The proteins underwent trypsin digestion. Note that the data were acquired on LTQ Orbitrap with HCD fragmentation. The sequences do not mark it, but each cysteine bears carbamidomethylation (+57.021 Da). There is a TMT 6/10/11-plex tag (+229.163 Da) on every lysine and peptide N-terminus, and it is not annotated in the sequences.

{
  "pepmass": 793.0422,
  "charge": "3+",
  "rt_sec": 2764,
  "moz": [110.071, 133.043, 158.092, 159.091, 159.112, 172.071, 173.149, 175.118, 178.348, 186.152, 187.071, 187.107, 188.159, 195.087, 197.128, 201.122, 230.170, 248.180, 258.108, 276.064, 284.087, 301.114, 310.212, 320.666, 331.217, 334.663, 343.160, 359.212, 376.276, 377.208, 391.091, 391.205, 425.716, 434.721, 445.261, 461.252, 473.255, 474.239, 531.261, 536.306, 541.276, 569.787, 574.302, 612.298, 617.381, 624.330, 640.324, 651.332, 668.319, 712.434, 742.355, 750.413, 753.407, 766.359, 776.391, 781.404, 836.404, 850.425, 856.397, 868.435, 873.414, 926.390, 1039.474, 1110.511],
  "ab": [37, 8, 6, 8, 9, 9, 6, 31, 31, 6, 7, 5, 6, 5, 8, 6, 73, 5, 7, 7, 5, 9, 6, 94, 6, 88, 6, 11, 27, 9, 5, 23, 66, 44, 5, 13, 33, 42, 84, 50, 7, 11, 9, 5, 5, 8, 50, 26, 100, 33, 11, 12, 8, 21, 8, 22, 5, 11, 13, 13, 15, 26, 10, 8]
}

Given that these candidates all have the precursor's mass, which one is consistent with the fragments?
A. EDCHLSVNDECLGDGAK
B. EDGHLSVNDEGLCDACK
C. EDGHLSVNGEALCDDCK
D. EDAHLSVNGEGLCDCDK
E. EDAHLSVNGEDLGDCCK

Option C, EDGHLSVNGEALCDDCK.

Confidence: 0.99
Assignments: [(110.071, "H immonium"), (133.043, "C(cam) immonium"), (159.112, "int(SV-CO)"), (172.071, "int(NG)"), (187.071, "int(GE)"), (187.107, "int(SV)"), (195.087, "int(GH)"), (201.122, "int(LS)"), (230.170, "intact tag"), (258.108, "int(GEA)"), (276.064, "int(CD)"), (301.114, "int(NGE)"), (331.217, "a(1)"), (334.663, "b(4)++"), (359.212, "b(1)"), (376.276, "y(1)"), (391.091, "int(CDD)"), (391.205, "b(5)++"), (425.716, "b(6)-H2O++"), (434.721, "b(6)++"), (474.239, "b(2)"), (531.261, "b(3)"), (536.306, "y(2)"), (541.276, "b(8)++"), (569.787, "b(9)++"), (640.324, "a(4)"), (651.332, "y(3)"), (668.319, "b(4)"), (753.407, "a(5)"), (766.359, "y(4)"), (781.404, "b(5)"), (850.425, "b(6)-H2O"), (868.435, "b(6)"), (926.390, "y(5)"), (1039.474, "y(6)"), (1110.511, "y(7)")]